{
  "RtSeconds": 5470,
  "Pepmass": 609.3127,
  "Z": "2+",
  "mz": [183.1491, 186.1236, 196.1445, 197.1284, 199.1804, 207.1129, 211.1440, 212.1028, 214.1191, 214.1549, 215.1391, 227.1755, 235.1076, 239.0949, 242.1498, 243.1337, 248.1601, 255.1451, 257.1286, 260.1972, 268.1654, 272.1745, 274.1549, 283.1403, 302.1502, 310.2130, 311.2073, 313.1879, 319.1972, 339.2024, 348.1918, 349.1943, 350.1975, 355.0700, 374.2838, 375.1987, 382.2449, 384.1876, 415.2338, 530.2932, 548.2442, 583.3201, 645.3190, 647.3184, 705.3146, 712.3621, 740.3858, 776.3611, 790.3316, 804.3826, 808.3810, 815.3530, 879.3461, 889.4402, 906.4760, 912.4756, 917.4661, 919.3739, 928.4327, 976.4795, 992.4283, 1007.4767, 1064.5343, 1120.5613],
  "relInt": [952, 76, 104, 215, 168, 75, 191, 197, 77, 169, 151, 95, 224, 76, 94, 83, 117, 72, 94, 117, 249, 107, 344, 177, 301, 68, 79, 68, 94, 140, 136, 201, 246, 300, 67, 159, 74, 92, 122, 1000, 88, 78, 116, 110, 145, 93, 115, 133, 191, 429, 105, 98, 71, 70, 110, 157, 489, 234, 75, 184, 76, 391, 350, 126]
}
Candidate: QLSLEVEM[+15.9949]PR
Est. probability: 90%
Not ruled out: nothing close
Mods: oxidation on M8
Formula: C51H88N14O18S
Mass error: -1.1 ppm
Intensity explained: 13%
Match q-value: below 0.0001
Protein match: CTP synthase (pyrG, P59040)
Location: 546-555
Protein's organism: Chlorobaculum tepidum
Observed mass: 1216.611 Da
Ion assignments:
214.1549 → a2
242.1498 → b2
255.1451 → y2-NH3
272.1745 → y2
548.2442 → y4
583.3201 → y5-CH4SO
647.3184 → y5
712.3621 → y6-CH4SO
776.3611 → y6
889.4402 → y7
912.4756 → y8-CH4SO
928.4327 → b8-H2O
976.4795 → y8

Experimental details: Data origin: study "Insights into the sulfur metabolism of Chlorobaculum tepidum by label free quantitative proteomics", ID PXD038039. Species of origin: Chlorobaculum tepidum TLS. Sample conditions: material: whole cell lysate; time: 40 hours post incubation. The protein sample was treated with trypsin for digestion. The fragmentation method was HCD.